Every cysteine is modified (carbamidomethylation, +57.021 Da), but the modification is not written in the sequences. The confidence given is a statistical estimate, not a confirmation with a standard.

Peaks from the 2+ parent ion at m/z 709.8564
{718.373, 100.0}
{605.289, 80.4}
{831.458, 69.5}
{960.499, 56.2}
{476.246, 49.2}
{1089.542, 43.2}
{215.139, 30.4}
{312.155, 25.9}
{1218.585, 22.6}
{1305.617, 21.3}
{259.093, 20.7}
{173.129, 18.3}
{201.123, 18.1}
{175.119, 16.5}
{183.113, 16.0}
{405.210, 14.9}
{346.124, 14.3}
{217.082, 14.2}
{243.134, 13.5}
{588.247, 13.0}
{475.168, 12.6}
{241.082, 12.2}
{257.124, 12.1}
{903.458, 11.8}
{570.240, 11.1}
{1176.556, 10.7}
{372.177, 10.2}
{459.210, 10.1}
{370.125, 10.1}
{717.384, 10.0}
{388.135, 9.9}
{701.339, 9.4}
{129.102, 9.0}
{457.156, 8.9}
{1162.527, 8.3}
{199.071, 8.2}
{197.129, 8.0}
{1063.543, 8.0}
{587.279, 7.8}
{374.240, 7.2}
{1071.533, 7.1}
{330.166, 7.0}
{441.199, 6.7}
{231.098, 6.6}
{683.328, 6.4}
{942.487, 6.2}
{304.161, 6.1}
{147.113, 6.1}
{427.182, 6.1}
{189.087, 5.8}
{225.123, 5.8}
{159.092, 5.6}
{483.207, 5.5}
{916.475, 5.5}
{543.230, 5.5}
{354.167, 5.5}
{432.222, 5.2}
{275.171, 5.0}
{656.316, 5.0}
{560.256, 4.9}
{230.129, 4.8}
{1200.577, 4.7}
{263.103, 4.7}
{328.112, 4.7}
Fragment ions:
173.13,a2
175.12,y1
183.11,b2-H2O
189.09,internal SE-CO
199.07,internal SE-H2O
201.12,b2
215.14,internal EL-CO
217.08,internal SE
225.12,internal EL-H2O
231.10,internal TE
241.08,internal EE-H2O
243.13,internal EL
259.09,internal EE
304.16,y2
312.16,b3-H2O
328.11,internal SEE-H2O
330.17,b3
346.12,internal SEE
354.17,internal EEL-H2O
370.13,internal EEE-H2O
372.18,internal EEL
388.14,internal EEE
405.21,y3
441.20,b4-H2O
459.21,b4
475.17,internal SEEE
476.25,y4
560.26,a5
570.24,b5-H2O
587.28,y5-H2O
588.25,b5
605.29,y5
683.33,b6-H2O
701.34,b6
718.37,y6
831.46,y7
942.49,y8-H2O
960.50,y8
1071.53,y9-H2O
1089.54,y9
1200.58,y10-H2O
1218.59,y10
1305.62,y11
Top candidate: LSEEELLEATER, 0.99
Mass error: +3.2 ppm

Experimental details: Conditions of this sample: run type: standard. Peptide fragmentation: HCD. Source: synthetic peptides.